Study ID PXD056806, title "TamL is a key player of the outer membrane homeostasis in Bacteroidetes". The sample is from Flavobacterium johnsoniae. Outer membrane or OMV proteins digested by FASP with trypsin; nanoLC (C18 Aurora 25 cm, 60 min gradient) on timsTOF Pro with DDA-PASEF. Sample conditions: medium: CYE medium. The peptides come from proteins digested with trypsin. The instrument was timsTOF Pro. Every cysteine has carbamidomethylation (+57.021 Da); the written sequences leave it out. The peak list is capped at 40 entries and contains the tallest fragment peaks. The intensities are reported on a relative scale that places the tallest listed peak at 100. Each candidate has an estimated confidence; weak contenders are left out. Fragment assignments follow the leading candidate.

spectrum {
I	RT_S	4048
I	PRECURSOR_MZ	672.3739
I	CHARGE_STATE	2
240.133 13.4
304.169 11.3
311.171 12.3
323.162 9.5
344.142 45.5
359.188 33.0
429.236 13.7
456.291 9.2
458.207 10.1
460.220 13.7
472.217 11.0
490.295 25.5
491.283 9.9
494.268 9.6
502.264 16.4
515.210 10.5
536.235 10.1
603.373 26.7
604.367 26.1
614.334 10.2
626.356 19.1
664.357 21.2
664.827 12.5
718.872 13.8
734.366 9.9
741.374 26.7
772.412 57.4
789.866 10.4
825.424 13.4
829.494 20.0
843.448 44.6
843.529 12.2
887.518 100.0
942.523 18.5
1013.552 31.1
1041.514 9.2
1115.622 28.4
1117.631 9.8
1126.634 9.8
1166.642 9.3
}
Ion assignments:
y4	490.295
y5 +L	603.373
y8 +GNI	887.518
y10 +DI	1115.622
b3 +VED	344.142
b7	741.374
y3-H2O	359.188
y11-NH3++	614.334
Proposed peptide: VEDIGNILIETK, 90%
Mods: none
Theoretical neutral mass: 1342.7344 Da
Precursor error: -0.9 ppm
Order not shown by the fragments: V1-E2, G5-I7, I9-K12